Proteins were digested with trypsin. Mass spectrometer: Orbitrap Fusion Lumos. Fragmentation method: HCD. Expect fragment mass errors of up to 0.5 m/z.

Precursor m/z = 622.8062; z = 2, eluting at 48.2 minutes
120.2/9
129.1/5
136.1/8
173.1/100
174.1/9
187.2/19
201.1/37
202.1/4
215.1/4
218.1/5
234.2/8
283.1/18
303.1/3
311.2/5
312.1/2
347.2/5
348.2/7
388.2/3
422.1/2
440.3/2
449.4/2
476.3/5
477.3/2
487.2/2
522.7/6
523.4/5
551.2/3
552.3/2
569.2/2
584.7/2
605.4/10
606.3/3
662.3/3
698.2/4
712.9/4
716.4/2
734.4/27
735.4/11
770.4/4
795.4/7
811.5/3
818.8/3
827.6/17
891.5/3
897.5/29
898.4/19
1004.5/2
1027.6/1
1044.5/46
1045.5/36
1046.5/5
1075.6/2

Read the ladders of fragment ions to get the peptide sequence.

A neutral mass of 1243.598 Da follows from the precursor at m/z 622.8062 with charge 2+.

y ladder, read from the C-terminal end, beginning with water plus a proton (19.018):
y2 234.2: +215.2 = possibly K/Q + S, or N + T (order not shown)
y3 347.2: +113.0 = L/I
y4 476.3: +129.1 = E
y5 605.4: +129.1 = E
y6 734.4: +129.0 = E
y7 897.5: +163.1 = Y
y8 1044.5: +147.0 = F
What is left from the last y ion to MH+: 200.1 = possibly A + E, or C + P, or L/I + S, or T + V (order not shown)

The b series is read from the N-terminus and starts from a proton (1.007):
b2 201.1: +200.1 = possibly A + E, or C + P, or L/I + S, or T + V (order not shown)
b3 348.2: +147.1 = F
b? 898.4: +550.2 = an open gap
Subtracting water and the last b ion from MH+: 328.2 = an open gap

Combined: (200.1 Da)FYEEEL(215.2 Da). These steps give only the mass of each gap. I and L are not distinguished.

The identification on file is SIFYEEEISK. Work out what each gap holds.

The gap of 200.1 is SI, calculated 200.116.
The gap of 215.2 is SK, calculated 215.127.
The whole peptide comes to 1243.597 Da, against 1243.598 measured.

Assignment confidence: 99%
Ion assignments: [(120.2, "Imm-F"), (129.1, "y1-18"), (136.1, "Imm-Y"), (173.1, "a2"), (201.1, "b2"), (234.2, "y2"), (303.1, "y5^2"), (347.2, "y3"), (348.2, "b3"), (449.4, "y7^2"), (476.3, "y4"), (605.4, "y5"), (606.3, "y5 isotope"), (716.4, "y6-18"), (734.4, "y6"), (735.4, "y6 isotope"), (897.5, "y7"), (898.4, "b7"), (1027.6, "y8-17"), (1044.5, "y8"), (1045.5, "y8 isotope")]